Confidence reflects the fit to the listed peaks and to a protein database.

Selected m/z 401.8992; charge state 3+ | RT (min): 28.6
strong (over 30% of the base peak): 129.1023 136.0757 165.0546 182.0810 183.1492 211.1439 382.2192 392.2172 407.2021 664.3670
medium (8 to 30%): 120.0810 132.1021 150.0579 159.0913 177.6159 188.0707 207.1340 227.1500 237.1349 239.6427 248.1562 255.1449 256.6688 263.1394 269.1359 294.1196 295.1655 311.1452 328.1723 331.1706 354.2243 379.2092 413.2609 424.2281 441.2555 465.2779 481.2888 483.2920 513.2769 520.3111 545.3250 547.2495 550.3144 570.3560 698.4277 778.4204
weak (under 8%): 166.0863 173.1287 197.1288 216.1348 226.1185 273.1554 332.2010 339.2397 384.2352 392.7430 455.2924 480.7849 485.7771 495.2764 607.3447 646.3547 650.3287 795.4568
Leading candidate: NGRIVGSKPLY, 0.99
PTMs: none | Calculated mass: 1202.6772 Da | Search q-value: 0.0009 | Protein: Polyadenylate-binding protein 4 (PABPC4, Q13310) | Position in protein: 354-364 | Peptide ends: one end was not made by the enzyme
Annotation:
| m/z | ion |
|---|---|
| 136.0757 | imm Y |
| 182.0810 | y1+ |
| 255.1449 | int(GSK-H2O) |
| 273.1554 | int(GSK) |
| 295.1655 | y2+ |
| 311.1452 | b3-NH3+ |
| 328.1723 | b3+ |
| 339.2397 | int(KPL) |
| 382.2192 | y7++ |
| 392.2172 | y3+ |
| 413.2609 | a4+ |
| 424.2281 | b4-NH3+ |
| 441.2555 | b4+ |
| 520.3111 | y4+ |
| 545.3250 | y10++ |
| 607.3447 | y5+ |
| 646.3547 | y6-H2O+ |
| 664.3670 | y6+ |
| 795.4568 | b8-NH3+ |

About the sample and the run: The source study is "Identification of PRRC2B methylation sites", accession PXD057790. Species sampled: Homo sapiens. Sample details: strain: HEK 293T; extract: chymotrypsin digest. Protease used: chymotrypsin. Instrument = Q Exactive; fragmentation = HCD.